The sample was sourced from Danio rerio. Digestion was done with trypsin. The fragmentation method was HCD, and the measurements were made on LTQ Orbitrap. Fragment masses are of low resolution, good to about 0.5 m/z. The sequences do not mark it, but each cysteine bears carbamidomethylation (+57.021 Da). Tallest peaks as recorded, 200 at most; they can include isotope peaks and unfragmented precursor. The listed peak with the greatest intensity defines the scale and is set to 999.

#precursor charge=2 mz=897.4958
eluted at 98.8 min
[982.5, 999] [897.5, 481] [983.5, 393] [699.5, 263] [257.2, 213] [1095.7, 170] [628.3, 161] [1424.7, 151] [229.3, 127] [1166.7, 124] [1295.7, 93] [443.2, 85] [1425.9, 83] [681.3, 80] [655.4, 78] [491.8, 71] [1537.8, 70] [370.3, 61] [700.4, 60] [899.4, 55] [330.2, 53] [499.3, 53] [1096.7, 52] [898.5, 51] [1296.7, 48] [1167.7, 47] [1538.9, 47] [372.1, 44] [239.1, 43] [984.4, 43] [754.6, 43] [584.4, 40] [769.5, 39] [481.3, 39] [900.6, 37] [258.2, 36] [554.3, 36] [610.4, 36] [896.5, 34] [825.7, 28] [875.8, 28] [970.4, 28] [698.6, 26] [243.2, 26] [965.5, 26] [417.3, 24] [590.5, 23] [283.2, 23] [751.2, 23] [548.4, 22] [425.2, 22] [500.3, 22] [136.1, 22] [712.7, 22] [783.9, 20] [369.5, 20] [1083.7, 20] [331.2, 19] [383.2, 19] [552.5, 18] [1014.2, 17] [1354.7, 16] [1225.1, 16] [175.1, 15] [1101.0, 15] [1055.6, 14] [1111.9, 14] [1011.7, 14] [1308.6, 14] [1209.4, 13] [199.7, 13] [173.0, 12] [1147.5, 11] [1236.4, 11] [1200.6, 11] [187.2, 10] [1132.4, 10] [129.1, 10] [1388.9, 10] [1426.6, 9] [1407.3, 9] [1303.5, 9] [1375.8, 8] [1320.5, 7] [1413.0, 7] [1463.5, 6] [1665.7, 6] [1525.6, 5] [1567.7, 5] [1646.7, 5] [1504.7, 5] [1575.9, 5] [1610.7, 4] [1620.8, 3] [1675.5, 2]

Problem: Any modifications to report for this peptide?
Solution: Yes. Present: acetylation on the N-terminus.

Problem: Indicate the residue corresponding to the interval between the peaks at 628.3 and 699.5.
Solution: The interval measures 71.2 and matches alanine (A), residue mass 71.0.

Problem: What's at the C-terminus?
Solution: It is arginine (R).

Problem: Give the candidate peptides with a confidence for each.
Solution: [Acetyl]-TIIEEAIPMVTGPKPR
Confidence in the match: probable, 85%

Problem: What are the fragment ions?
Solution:
982.5,y9
983.5,y9 isotope
699.5,b6
257.2,b2
1095.7,y10
628.3,b5
1424.7,y13
229.3,a2
1166.7,y11
1295.7,y12
443.2,y8^2
1425.9,y13 isotope
681.3,b6-H2O
655.4,y6
491.8,y9^2
1537.8,y14
370.3,b3
700.4,b6 isotope
499.3,b4
1096.7,y10 isotope
1296.7,y12 isotope
1167.7,y11 isotope
1538.9,y14 isotope
239.1,b2-H2O
754.6,y7
769.5,y14^2
481.3,b4-H2O
554.3,y5
610.4,b5-H2O
965.5,y9-NH3
548.4,y10^2
500.3,b4 isotope
175.1,y1

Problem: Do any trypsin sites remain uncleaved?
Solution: It has none.